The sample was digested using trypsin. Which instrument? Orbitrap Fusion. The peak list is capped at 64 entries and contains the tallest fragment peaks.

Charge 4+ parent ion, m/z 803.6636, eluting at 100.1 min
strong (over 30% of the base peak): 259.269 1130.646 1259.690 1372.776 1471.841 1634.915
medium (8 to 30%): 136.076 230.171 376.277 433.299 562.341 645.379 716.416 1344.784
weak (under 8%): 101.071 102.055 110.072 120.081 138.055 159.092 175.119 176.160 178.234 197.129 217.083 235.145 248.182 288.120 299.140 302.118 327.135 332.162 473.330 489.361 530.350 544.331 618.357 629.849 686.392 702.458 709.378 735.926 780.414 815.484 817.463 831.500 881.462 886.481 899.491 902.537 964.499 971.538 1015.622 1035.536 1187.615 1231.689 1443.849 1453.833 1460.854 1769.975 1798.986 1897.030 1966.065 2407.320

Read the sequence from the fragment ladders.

The precursor, m/z 803.6636 with charge state 4+, has neutral mass 3210.625 Da.

For the y series, read from the C-terminus and start from water plus a proton (19.018):
y1 376.277: +357.259 = K(+229.16)
y2 433.299: +57.022 = G
y3 562.341: +129.042 = E
y4 709.378: +147.037 = M(+15.99)
y5 780.414: +71.036 = A
y6 881.462: +101.048 = T
From the final y ion to the full peptide (MH+): 2330.17 = an unassigned stretch

b series, N-terminal residue first, counted from a proton (1.007):
b2 702.458: +701.451 = a gap that may be D + K(+229.16), after taking off the terminal +229.16 (this step gives no order)
b3 831.500: +129.042 = E
b4 902.537: +71.037 = A
b5 1015.622: +113.085 = L/I
b6 1130.646: +115.024 = D
b7 1259.690: +129.044 = E
b8 1372.776: +113.086 = L/I
b9 1471.841: +99.065 = V
b10 1634.915: +163.074 = Y
b12 1897.030: +262.115 = a gap that may be D + F, or V + Y (this step gives no order)

From b 1897.030, y 881.462 and the neutral mass: 434.15 = an unassigned stretch

Result: {701.451}EALDELVY{262.115}{434.15}TAM(ox)EGK(tmt), incomplete where a mass is shown. Any L could be I.

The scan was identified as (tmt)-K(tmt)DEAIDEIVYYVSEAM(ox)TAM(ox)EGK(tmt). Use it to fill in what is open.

(tmt)-K(tmt)D weighs 701.448, for the gap of 701.451.
YV weighs 262.132, for the gap of 262.115.
SEAM(ox) weighs 434.147, for the gap of 434.15.
Calculated mass 3210.628 Da; observed 3210.625 Da.

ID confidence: 99%
Fragment annotation: 376.277: y1; 433.299: y2; 562.341: y3; 709.378: y4; 780.414: y5; 881.462: y6; 702.458: b2; 831.500: b3; 902.537: b4; 1015.622: b5; 1130.646: b6; 1259.690: b7; 1372.776: b8; 1471.841: b9; 1634.915: b10; 899.491: b11 2+; 1897.030: b12; 544.331: y3-H2O; 645.379: y4-CH4SO; 716.416: y5-CH4SO; 817.463: y6-CH4SO; 964.499: y7-CH4SO; 1035.536: y8-CH4SO; 1453.833: b9-H2O; 1966.065: b13-H2O; 1231.689: a7; 1344.784: a8; 1443.849: a9; 217.083: int SE; 288.120: int SEA; 299.140: int YY-CO; 327.135: int YY; 102.055: immonium E; 136.076: immonium Y; 230.171: whole tag